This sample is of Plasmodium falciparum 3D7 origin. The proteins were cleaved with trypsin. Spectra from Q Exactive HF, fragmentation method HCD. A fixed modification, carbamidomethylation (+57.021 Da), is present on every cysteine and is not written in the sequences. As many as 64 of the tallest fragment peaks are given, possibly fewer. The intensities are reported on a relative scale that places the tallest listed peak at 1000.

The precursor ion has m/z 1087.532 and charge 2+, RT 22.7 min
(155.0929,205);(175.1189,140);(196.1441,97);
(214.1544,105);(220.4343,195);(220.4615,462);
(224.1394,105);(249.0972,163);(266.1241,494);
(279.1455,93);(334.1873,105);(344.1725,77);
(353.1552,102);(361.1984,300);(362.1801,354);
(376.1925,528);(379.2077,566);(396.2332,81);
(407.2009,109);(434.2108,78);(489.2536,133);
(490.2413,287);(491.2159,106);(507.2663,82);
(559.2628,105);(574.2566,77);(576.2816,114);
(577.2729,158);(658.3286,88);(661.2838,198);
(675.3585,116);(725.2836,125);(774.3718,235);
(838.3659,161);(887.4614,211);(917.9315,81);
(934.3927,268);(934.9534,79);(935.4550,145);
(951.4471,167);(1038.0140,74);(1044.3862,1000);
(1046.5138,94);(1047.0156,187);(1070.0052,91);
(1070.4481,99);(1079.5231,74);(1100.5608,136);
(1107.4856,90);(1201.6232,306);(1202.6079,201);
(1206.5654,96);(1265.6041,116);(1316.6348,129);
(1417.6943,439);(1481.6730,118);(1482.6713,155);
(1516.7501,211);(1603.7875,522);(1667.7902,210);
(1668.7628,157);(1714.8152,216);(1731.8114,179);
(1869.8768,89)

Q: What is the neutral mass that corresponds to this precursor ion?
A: 2173.049 Da, from (m/z − 1.00728) × 2.

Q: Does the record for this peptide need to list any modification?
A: Yes, record oxidation on M15.

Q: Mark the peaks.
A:
- y1 +R, 175.1189
- y3 +NS, 376.1925
- y4 +D, 491.2159
- y6 +SM[Oxidation], 725.2836
- y7 +L, 838.3659
- y8 +I, 951.4471
- y11 +TNV, 1265.6041
- y13 +TD, 1481.6730
- y15 +SV, 1667.7902
- b3 +QIH, 379.2077
- b4 +Q, 507.2663
- y5-CH4SO, 574.2566
- y6-CH4SO, 661.2838
- y7-CH4SO, 774.3718
- y10-CH4SO, 1100.5608
- y12-CH4SO, 1316.6348
- y14-CH4SO, 1516.7501
- y15-CH4SO, 1603.7875
- b2-H2O, 224.1394
- b3-H2O, 361.1984
- b3-NH3, 362.1801
- b4-H2O, 489.2536
- b4-NH3, 490.2413
- b5-H2O, 576.2816
- b5-NH3, 577.2729
- b6-H2O, 675.3585
- b10-NH3, 1107.4856
- b11-NH3, 1206.5654
- a2, 214.1544
- internal HQS, 353.1552
- y13+i, 1482.6713

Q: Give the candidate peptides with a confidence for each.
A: QIHQSVTDTNVILSM[Oxidation]DNSR
Confidence: 99%
Not ruled out: nothing close

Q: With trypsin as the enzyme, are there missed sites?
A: There are none.

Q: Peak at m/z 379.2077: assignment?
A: The ion b3 accounts for m/z 379.2077: the first 3 residues (QIH), charge 1+.

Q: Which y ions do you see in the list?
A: y1, y3, y4, y6, y7, y8, y11, y13 and y15.